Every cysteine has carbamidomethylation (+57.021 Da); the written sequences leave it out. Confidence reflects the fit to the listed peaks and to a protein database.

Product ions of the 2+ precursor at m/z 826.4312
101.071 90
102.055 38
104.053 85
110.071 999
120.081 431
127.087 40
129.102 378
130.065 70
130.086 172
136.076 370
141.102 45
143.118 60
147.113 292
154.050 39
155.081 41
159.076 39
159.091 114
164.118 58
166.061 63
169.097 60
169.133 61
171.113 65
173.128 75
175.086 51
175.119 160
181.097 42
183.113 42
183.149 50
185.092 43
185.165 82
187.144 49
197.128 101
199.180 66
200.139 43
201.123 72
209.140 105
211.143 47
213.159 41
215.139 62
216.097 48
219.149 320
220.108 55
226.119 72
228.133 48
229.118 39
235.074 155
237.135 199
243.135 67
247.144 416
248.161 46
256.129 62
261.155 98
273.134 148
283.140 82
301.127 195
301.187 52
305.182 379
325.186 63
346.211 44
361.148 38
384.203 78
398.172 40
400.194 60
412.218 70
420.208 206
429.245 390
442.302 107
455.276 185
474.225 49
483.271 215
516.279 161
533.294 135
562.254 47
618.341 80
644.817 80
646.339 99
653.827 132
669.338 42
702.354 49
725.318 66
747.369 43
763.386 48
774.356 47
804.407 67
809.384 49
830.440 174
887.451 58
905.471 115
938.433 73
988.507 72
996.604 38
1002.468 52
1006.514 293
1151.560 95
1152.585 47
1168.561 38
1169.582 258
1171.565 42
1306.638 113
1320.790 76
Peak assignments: 147.113 (y1 +K); 248.161 (y2 +T); 305.182 (y3 +G); 420.208 (y4 +D); 533.294 (y5 +L); 905.471 (y8 +GW[Oxidation]L); 1006.514 (y9 +T); 1169.582 (y10 +Y); 1306.638 (y11 +H); 653.827 (y11++); 247.144 (b2 +VF); 346.211 (b3 +V); 483.271 (b4 +H); 646.339 (b5 +Y); 804.407 (b7 +TG); 129.102 (y1-H2O); 130.086 (y1-NH3); 830.440 (y7-H2O); 887.451 (y8-H2O); 988.507 (y9-H2O); 1151.560 (y10-H2O); 644.817 (y11-H2O++); 219.149 (a2); 455.276 (a4); 618.341 (a5); 159.076 (internal TG); 201.123 (internal LD-CO); 209.140 (internal VH-CO); 229.118 (internal LD); 237.135 (internal VH); 273.134 (internal HY-CO); 301.127 (internal HY); 361.148 (internal TGW[Oxidation]); 384.203 (internal FVH); 110.071 (imm H); 120.081 (imm F); 136.076 (imm Y); 159.091 (imm W)
Top candidate: VFVHYTGW[Oxidation]LLDGTK (75%)
Precursor neutral mass: 1650.848 Da

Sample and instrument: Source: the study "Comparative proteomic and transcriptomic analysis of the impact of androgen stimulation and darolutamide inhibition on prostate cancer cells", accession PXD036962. Organism: Homo sapiens. Recorded for this sample: strain: VCaP; material: prostate cancer cell line. The peptides come from proteins digested with trypsin. Run on Q Exactive Plus, fragmented with HCD.